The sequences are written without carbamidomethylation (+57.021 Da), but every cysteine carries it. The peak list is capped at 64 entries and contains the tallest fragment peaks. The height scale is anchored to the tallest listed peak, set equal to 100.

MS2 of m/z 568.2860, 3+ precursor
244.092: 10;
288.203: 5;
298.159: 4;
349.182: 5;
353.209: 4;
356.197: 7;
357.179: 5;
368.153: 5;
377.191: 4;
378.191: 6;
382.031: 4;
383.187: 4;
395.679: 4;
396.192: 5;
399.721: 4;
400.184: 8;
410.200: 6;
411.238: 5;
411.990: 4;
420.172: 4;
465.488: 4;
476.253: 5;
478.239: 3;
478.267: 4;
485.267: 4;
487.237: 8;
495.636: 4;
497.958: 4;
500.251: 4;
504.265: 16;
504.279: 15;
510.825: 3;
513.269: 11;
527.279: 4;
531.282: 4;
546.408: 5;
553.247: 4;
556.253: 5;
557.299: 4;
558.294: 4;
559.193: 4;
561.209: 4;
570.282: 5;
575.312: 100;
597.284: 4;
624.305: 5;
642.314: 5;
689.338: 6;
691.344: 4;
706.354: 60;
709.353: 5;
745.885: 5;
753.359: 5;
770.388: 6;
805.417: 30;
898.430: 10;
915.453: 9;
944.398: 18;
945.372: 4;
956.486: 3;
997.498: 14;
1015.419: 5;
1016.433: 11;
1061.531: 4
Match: GVDQLEGAQVMATDLR - 99%
Modified residues: none
Formula: C70H119N21O26S
Calculated mass: 1701.8356 Da
Explained intensity: 57%
Cleavages seen: 8 of 15
Protein: UDP-N-acetylglucosamine 1-carboxyvinyltransferase (murA, B8GZB1)
Taxon: Caulobacter vibrioides
Residues the ladder does not order: G1-Q4, G7-Q9, T13-D14, L15-R16
Ions assigned: y5 (575.312), y6 (706.354), y7 (805.417), y4 (504.279), b10 (997.498), b5 (513.269), internal DQ (244.092), b9 (898.430), b4 (400.184), internal GAQV (356.197), y6-NH3 (689.338), b6-H2O (624.305), y2 (288.203), b6 (642.314), internal DQL (357.179), y10 (1061.531), y10++ (531.282), y5-NH3 (558.294), y5-H2O (557.299)

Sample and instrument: organism=Caulobacter vibrioides NA1000. Sample conditions: strain: NA1000; medium: PYE. The enzyme used for digestion was trypsin. Measurements were performed with timsTOF Pro as the instrument.